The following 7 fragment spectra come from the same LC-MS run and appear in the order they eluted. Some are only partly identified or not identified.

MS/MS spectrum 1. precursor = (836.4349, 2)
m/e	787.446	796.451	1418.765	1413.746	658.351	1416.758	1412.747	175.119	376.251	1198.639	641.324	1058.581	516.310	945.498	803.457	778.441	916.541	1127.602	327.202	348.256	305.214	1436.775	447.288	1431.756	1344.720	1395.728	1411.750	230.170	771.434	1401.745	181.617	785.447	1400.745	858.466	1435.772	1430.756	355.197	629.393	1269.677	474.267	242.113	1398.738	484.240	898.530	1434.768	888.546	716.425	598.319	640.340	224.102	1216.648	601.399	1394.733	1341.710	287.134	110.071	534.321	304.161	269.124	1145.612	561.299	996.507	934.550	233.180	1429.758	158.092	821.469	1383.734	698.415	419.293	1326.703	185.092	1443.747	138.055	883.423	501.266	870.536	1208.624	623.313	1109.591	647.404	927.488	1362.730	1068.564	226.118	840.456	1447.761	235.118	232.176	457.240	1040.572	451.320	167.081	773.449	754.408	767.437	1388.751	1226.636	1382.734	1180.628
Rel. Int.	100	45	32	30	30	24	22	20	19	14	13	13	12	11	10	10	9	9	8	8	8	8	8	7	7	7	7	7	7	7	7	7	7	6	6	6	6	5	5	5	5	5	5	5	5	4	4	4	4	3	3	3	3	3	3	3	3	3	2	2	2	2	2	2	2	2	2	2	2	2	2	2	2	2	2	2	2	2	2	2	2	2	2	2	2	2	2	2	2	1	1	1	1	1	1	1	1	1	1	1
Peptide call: (tmtpro)-AAS(ph)LSSIPSGIER, 95%
Molecular formula: C62[13C]7H120N17[15N]2O26P
Marked peaks: 158.09 y1-NH3, 167.08 internal PS-H2O, 175.12 y1, 185.09 internal PS, 224.10 internal PSG-H2O, 242.11 internal PSG, 287.13 y2-NH3, 304.16 y2, 305.21 cleaved tag, 348.26 a1, 355.20 internal IPSG, 376.25 b1, 419.29 a2, 447.29 b2, 457.24 y4-NH3, 474.27 y4, 484.24 internal PSGIE, 516.31 b3-H3PO4, 561.30 y5, 629.39 b4-H3PO4, 640.34 y6-H2O, 641.32 y6-NH3, 658.35 y6, 716.43 b5-H3PO4, 754.41 y7-NH3, 771.43 y7, 787.45 p-H3PO4++, 803.46 b6-H3PO4, 840.46 y8-H2O, 858.47 y8, 883.42 b6-H2O, 916.54 b7-H3PO4, 927.49 y9-H2O, 945.50 y9, 996.51 b7-H2O, 1040.57 y10-H2O, 1058.58 y10, 1127.60 y11-H3PO4, 1198.64 y12-H3PO4

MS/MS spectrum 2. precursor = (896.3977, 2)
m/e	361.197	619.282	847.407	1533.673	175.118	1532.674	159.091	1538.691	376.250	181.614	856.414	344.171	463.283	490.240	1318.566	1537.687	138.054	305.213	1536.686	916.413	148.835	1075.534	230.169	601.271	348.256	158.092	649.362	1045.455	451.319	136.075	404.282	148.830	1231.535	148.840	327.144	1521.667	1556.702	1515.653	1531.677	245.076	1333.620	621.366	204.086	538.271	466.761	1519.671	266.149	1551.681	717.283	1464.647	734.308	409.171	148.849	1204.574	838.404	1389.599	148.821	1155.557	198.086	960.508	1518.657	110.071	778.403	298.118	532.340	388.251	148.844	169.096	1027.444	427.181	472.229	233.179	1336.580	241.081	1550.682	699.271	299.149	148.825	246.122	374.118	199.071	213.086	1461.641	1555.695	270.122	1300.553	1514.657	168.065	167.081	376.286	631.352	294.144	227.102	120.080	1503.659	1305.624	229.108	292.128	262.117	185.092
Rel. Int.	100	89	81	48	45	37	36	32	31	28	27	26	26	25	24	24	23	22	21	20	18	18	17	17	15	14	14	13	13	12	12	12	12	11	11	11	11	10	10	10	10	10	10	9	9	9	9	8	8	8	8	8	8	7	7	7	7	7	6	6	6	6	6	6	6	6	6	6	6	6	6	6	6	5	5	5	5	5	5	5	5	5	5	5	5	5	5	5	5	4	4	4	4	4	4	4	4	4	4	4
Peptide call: (tmtpro)-ASWES(ph)LDEEWR, 99%
Molecular formula: C70[13C]7H112N17[15N]2O28P
Marked peaks: 158.09 y1-NH3, 159.09 immonium W, 175.12 y1, 245.08 internal DE, 305.21 cleaved tag, 344.17 y2-NH3, 348.26 a1, 361.20 y2, 374.12 internal DEE, 376.25 b1, 463.28 b2, 472.23 y3-H2O, 490.24 y3, 601.27 y4-H2O, 619.28 y4, 621.37 a3, 631.35 b3-H2O, 649.36 b3, 717.28 y5-NH3, 734.31 y5, 778.40 b4, 916.41 y7-H3PO4, 960.51 b6-H3PO4, 1045.46 y8-H3PO4, 1075.53 b7-H3PO4, 1204.57 b8-H3PO4, 1231.54 y9-H3PO4, 1318.57 y10-H3PO4, 1333.62 b9-H3PO4

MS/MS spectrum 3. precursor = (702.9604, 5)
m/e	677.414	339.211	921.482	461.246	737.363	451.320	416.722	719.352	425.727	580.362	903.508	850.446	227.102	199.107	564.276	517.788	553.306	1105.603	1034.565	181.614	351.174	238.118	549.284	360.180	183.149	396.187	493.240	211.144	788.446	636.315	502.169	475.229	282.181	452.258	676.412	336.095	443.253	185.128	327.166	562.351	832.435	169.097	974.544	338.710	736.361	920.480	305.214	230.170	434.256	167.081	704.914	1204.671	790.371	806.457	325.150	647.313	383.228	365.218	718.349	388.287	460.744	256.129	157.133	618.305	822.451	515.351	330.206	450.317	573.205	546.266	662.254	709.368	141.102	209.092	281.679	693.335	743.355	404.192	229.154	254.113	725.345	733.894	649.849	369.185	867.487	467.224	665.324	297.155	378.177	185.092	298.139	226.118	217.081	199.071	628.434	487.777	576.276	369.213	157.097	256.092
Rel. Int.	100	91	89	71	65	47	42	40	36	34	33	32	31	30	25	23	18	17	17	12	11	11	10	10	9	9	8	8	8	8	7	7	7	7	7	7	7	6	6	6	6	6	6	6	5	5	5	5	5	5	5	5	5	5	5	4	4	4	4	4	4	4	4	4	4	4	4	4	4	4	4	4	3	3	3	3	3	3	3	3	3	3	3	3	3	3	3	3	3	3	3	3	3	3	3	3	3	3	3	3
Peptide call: (tmtpro)-EDSTLALAVGSESPLATPAS(ph)PSAAPEPEK(tmtpro), 80%; else (tmtpro)-EDSTLALAVGSESPLATPASPS(ph)AAPEPEK(tmtpro), 10%; else (tmtpro)-EDSTLALAVGSES(ph)PLATPASPSAAPEPEK(tmtpro), 5%
Marked peaks (best match): 141.10 internal PA-CO, 157.10 internal VG, 157.13 internal LA-CO, 167.08 internal SP-H2O, 169.10 internal PA, 183.15 internal PL-CO, 185.09 internal SP, 185.13 internal LA, 199.07 internal SE-H2O, 199.11 internal TP, 209.09 internal PE-H2O, 211.14 internal PL, 217.08 internal SE, 227.10 internal PE, 238.12 internal PSA-H2O, 256.13 internal PSA, 281.68 y2-H2O++, 282.18 internal PLA, 298.14 internal APE, 305.21 cleaved tag, 327.17 internal PSAA, 330.21 y3-H2O++, 336.10 internal PAS(ph), 339.21 y3++, 369.21 internal SPLA, 383.23 internal PLAT, 434.26 b1, 443.25 y5-H2O++, 451.32 y1, 452.26 y5++, 487.78 y6++, 549.28 b2, 562.35 y2-H2O, 580.36 y2, 618.31 b3-H2O, 636.32 b3, 649.85 y10-H3PO4++, 677.41 y3, 709.37 a4, 719.35 b4-H2O, 725.35 y11-H2O++, 733.89 y12-H3PO4++, 737.36 b4, 788.45 y4-H2O, 806.46 y4, 822.45 a5, 832.44 b5-H2O, 850.45 b5, 903.51 y5, 921.48 b6, 974.54 y6, 1034.57 b7, 1105.60 b8, 1204.67 b9

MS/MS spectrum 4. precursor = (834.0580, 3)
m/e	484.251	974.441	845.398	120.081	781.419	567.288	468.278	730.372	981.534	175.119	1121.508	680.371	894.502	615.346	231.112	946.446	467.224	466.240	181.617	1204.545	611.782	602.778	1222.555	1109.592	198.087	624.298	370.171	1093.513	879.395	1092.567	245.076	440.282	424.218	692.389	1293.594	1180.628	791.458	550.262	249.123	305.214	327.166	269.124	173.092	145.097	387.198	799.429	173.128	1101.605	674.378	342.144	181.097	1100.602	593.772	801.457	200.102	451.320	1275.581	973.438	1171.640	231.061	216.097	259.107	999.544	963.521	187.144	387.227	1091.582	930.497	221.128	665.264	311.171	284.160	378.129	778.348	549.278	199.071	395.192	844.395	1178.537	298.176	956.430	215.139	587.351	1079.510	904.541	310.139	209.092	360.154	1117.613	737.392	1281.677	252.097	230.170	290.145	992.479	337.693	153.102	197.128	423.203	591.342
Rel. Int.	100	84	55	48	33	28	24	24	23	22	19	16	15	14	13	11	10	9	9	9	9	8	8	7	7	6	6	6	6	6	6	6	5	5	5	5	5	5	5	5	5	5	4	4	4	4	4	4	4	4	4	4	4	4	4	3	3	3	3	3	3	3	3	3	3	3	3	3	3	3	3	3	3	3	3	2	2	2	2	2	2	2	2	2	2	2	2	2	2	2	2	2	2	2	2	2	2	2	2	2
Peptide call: (tmtpro)-YFDDEFTAQSITIT(ph)PPDR, 99%
Molecular formula: C103[13C]7H164N23[15N]2O39P
Marked peaks: 120.08 immonium F, 145.10 internal TA-CO, 173.09 internal TA, 175.12 y1, 187.14 internal IT-CO, 197.13 internal IT-H2O, 198.09 internal QS-H2O, 200.10 internal AQ, 215.14 internal IT, 216.10 internal QS, 221.13 internal FT-CO, 231.06 internal DD, 231.11 internal FT-H2O, 245.08 internal DE, 249.12 internal FT, 290.15 y2, 305.21 cleaved tag, 310.14 internal PPD, 370.17 y3-NH3, 378.13 internal FDD, 387.20 y3, 440.28 a1, 466.24 y4-H2O, 467.22 y4-NH3, 468.28 b1, 484.25 y4, 567.29 y5-H3PO4, 587.35 a2, 615.35 b2, 665.26 y5, 680.37 y6-H3PO4, 730.37 b3, 778.35 y6, 781.42 y7-H3PO4, 845.40 b4, 879.40 y7, 894.50 y8-H3PO4, 946.45 a5, 956.43 b5-H2O, 974.44 b5, 981.53 y9-H3PO4, 992.48 y8, 1079.51 y9, 1093.51 a6, 1109.59 y10-H3PO4, 1121.51 b6, 1180.63 y11-H3PO4, 1204.55 b7-H2O, 1222.56 b7, 1275.58 b8-H2O, 1281.68 y12-H3PO4, 1293.59 b8

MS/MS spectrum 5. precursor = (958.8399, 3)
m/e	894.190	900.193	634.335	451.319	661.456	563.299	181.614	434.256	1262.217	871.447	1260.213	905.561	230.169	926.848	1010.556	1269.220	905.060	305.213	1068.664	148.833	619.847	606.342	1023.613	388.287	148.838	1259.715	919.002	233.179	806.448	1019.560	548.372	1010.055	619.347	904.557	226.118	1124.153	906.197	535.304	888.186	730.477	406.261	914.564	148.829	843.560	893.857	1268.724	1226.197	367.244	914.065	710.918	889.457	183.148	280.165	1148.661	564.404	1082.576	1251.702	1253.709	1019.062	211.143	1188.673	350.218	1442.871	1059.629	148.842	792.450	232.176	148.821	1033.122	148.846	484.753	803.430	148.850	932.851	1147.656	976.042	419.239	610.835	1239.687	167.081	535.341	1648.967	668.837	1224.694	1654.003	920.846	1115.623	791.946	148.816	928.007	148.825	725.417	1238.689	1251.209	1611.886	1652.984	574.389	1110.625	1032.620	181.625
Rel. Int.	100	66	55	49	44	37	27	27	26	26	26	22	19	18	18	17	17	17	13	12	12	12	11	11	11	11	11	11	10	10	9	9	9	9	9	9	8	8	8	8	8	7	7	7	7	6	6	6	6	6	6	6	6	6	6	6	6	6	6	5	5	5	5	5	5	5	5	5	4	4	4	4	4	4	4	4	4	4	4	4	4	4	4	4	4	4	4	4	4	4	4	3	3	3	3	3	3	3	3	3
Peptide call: (tmtpro)-EEAPAS(ph)PLRPLYPQIS(ph)PLK(tmtpro), 99%
Molecular formula: C113[13C]14H208N26[15N]4O40P2
Marked peaks: 305.21 cleaved tag, 367.24 internal PLR, 406.26 a1, 434.26 b1, 451.32 y1, 535.30 y6++, 563.30 b2, 564.40 y2, 606.34 a3, 619.35 b9-H3PO4++, 619.85 b9-H3PO4++ isotope, 634.34 b3, 661.46 y3, 730.48 y4-H3PO4, 843.56 y5-H3PO4, 871.45 b6-H3PO4, 904.56 y13-H3PO4++, 905.06 y13-H3PO4++ isotope, 905.56 y13-H3PO4++ 2nd isotope, 1068.66 y7-H3PO4

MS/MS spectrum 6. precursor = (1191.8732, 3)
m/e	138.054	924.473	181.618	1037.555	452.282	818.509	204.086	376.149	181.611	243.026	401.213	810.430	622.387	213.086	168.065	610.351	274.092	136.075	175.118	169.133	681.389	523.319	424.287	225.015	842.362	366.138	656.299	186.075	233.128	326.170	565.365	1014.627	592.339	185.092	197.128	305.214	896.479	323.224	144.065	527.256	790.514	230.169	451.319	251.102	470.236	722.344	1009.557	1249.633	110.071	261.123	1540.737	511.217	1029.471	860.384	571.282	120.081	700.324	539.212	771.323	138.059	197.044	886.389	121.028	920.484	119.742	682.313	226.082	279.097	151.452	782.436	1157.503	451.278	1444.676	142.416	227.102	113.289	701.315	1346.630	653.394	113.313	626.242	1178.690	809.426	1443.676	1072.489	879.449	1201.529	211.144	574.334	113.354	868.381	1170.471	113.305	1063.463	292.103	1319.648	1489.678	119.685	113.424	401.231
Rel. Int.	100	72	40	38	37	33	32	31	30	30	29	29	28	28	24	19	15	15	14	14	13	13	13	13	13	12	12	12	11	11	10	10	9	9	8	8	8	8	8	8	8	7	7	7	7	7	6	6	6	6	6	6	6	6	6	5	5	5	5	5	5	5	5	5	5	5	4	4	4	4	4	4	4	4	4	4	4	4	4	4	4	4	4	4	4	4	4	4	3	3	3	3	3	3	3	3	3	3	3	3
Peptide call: (tmtpro)-FASAENIPDLPYDYSSSLESVADETS(ph)PER, 98%
Molecular formula: C146[13C]7H231N34[15N]2O60P
Marked peaks: 120.08 immonium F, 136.08 immonium Y, 175.12 y1, 305.21 cleaved tag, 326.17 internal IPD, 376.15 internal PYD, 401.21 y3, 424.29 a1, 452.28 b1, 470.24 y4-H3PO4, 523.32 b2, 539.21 internal PYDY, 571.28 y5-H3PO4, 592.34 b3-H2O, 610.35 b3, 626.24 internal PYDYS, 653.39 a4, 681.39 b4, 700.32 y6-H3PO4, 701.32 internal PDLPYD, 782.44 a5, 810.43 b5, 886.39 y8-H3PO4, 896.48 a6, 924.47 b6, 1009.56 a7, 1037.56 b7, 1072.49 y10-H3PO4, 1170.47 y10, 1201.53 y11-H3PO4, 1249.63 b9

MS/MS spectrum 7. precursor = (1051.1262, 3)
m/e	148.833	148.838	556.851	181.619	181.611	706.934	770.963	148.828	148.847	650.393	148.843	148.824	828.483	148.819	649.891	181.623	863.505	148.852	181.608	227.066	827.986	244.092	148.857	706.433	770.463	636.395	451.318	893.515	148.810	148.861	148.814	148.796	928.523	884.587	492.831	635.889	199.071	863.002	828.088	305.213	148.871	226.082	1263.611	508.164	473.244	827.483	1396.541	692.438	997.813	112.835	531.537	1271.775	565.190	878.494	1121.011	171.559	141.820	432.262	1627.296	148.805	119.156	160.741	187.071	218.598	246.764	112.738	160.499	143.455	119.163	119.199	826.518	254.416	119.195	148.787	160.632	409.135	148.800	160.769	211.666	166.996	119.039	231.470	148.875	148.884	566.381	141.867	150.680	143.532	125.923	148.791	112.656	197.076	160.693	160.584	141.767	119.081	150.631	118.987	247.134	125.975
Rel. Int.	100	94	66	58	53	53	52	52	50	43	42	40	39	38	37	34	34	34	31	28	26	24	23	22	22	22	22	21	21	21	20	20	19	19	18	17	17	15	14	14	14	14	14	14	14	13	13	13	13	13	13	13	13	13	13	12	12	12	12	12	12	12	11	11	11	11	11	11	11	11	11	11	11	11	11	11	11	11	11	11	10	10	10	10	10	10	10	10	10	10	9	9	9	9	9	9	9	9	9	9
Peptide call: (tmtpro)-K(tmtpro)FVEWLQNAEEES(ph)ES(ph)EGEEN, 90%
Molecular formula: C117[13C]14H199N27[15N]4O54P2
Marked peaks: 244.09 y2-H2O, 305.21 cleaved tag, 556.85 b4++, 649.89 b5++, 650.39 b5++ isotope, 706.43 b6++, 770.46 b7++, 827.48 b8++, 827.99 b8++ isotope, 828.48 b8++ 2nd isotope, 863.00 b9++, 884.59 b2

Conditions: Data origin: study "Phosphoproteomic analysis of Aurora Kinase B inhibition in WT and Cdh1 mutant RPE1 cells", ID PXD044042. The origin of the sample is Homo sapiens. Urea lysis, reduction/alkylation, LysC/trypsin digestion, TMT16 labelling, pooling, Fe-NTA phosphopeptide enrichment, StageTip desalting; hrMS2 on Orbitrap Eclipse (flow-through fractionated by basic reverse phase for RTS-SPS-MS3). Recorded for this sample: strain: RPE1; material: cells; tmt mix: wild type and Cdh1 mutant, barasertib and untreated. The proteins underwent trypsin digestion. Mass spectrometer Orbitrap Eclipse, fragmentation HCD.